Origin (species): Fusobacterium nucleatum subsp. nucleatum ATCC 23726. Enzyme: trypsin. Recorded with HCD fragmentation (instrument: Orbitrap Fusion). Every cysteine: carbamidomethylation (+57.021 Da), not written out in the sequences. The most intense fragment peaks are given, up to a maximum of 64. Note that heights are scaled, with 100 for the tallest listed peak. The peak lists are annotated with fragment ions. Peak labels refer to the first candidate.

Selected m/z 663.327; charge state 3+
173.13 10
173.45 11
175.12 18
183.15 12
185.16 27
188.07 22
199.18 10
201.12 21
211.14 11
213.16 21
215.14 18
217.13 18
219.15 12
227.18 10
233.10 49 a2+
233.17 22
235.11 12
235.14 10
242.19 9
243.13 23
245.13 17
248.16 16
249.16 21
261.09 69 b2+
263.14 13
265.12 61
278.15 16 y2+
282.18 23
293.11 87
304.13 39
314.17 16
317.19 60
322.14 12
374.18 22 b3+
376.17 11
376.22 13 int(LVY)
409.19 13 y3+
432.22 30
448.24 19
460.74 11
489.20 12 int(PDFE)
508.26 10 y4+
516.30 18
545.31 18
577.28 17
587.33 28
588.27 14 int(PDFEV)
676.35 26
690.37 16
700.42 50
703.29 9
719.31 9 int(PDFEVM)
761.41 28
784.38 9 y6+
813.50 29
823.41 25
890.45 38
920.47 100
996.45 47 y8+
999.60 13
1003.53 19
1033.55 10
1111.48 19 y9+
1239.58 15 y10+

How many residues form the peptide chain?
Its length is 16 residues.

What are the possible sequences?
MELVYIKDPDFEVMMK
Conf.: very high, 99%

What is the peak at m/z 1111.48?
The peak at m/z 1111.48 is y9+: the last 9 residues (DPDFEVMMK), charge 1+.